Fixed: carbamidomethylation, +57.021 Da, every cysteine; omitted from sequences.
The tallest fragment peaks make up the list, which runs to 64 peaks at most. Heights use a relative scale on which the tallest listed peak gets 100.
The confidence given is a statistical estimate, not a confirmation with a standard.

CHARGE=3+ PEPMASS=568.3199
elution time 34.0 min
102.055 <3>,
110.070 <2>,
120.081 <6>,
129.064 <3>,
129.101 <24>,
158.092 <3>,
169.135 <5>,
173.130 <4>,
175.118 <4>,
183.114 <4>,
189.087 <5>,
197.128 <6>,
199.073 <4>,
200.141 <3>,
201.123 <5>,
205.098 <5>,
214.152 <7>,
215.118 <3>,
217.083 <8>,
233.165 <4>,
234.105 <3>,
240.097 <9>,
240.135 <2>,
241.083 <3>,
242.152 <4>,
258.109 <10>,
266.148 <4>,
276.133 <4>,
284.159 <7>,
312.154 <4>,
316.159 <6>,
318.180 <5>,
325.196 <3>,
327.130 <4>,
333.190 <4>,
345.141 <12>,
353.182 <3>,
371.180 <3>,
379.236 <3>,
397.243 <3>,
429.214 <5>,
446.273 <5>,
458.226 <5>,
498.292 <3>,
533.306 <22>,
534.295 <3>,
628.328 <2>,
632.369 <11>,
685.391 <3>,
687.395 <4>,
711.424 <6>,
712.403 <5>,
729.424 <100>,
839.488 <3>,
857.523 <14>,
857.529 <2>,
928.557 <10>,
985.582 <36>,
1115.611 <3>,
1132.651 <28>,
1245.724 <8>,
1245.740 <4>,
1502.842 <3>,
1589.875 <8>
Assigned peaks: 729.424 is y7; 985.582 is y10; 1132.651 is y11; 533.306 is y5; 857.523 is y8; 345.141 is internal SEQ; 632.369 is y6; 928.557 is y9; 258.109 is internal EQ; 240.097 is internal EQ-H2O; 1245.724 is y12; 217.083 is internal SE; 1589.875 is y15; 284.159 is internal PVS; 711.424 is y7-H2O; 316.159 is y3-NH3; 197.128 is internal PV; 120.081 is imm. F; 169.135 is internal PV-CO; 458.226 is b4; 189.087 is internal SE-CO; 205.098 is internal FG; 712.403 is y7-NH3; 201.123 is b2; 446.273 is y4; 318.180 is internal LFG; 327.130 is internal SEQ-H2O; 173.130 is a2; 242.152 is internal QL; 199.073 is internal SE-H2O; 312.154 is b3-H2O; 276.133 is internal FGA; 183.114 is b2-H2O; 333.190 is y3; 687.395 is y13²⁺; 175.118 is y1; 158.092 is y1-NH3; 397.243 is internal PVSL; 200.141 is internal AK; 1502.842 is y14; 102.055 is imm. E; 498.292 is internal PVSLT; 1115.611 is y11-NH3; 129.064 is internal GA
Rank 1: LSEQLFGAKPVSLTGR (99%)
Modifications: none
Monoisotopic mass: 1701.9414 Da
Error: -2.1 ppm
Bond coverage: 14 of 15
Precursor neutral mass: 1701.938 Da
Order taken from the database: T14-G15

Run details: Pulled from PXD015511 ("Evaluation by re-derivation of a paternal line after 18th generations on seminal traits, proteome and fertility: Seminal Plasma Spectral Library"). Species: Oryctolagus cuniculus. The sample was digested using trypsin. Spectra were acquired on TripleTOF 5600.